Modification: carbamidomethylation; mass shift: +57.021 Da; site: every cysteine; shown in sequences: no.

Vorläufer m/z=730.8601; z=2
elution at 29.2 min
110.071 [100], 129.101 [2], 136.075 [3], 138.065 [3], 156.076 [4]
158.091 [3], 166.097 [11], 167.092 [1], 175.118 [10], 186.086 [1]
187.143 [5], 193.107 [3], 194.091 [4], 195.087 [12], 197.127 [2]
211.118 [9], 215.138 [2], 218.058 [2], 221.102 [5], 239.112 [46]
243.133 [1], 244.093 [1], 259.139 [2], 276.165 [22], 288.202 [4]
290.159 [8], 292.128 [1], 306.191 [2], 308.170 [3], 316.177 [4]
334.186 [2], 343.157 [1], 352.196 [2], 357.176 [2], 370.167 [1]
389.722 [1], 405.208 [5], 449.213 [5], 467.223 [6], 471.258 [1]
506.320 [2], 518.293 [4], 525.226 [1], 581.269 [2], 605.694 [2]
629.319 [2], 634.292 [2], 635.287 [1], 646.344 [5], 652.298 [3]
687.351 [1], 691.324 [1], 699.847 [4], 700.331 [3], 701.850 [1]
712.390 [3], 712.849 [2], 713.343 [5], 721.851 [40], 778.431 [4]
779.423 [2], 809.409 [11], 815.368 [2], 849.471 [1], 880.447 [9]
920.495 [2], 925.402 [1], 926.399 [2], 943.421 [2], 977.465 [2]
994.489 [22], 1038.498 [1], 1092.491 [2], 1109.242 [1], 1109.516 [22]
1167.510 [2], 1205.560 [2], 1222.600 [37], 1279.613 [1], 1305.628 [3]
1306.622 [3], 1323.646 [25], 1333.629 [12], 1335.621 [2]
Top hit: HTLDNAYQLETR
Estimated confidence: 0.99
Close rivals: nothing close
Calculated mass: 1459.7056 Da; Error: +0.1 ppm; Cleavages seen: 11 of 11; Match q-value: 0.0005; Neutral mass: 1459.706 Da; Residues the ladder does not order: none
Peak assignments:
| m/z | ion |
|---|---|
| 110.071 | Imm-H |
| 239.112 | b2 |
| 721.851 | prec-H2O 2+ |
| 1222.600 | y10 |
| 1323.646 | y11 |
| 276.165 | y2 |
| 994.489 | y8 |
| 1109.516 | y9 |
| 809.409 | y6 |
| 175.118 | y1 |
| 211.118 | a2 |
| 880.447 | y7 |
| 467.223 | b4 |
| 187.143 | internal-TL-CO |
| 646.344 | y5 |
| 221.102 | b2-H2O |
| 405.208 | y3 |
| 449.213 | b4-H2O |
| 518.293 | y4 |
| 652.298 | b6 |
| 1306.622 | y11-NH3 |
| 158.091 | y1-NH3 |
| 1305.628 | y11-H2O |
| 136.075 | Imm-Y |
| 1092.491 | y9-NH3 |
| 259.139 | y2-NH3 |
| 629.319 | y5-NH3 |
| 815.368 | b7 |
| 352.196 | b3 |
| 215.138 | internal-TL |
| 943.421 | b8 |
| 634.292 | b6-H2O |
| 197.127 | internal-TL-H2O |
| 977.465 | y8-NH3 |
| 334.186 | b3-H2O |
| 581.269 | b5 |
| 926.399 | b8-NH3 |
| 243.133 | internal-LE |
| 925.402 | b8-H2O |
| 343.157 | internal-LDN |
| 292.128 | internal-YQ |
| 186.086 | internal-NA |
| 1038.498 | b9-H2O |

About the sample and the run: Peptides were produced with trypsin as the protease. MS instrument: Q Exactive HF-X.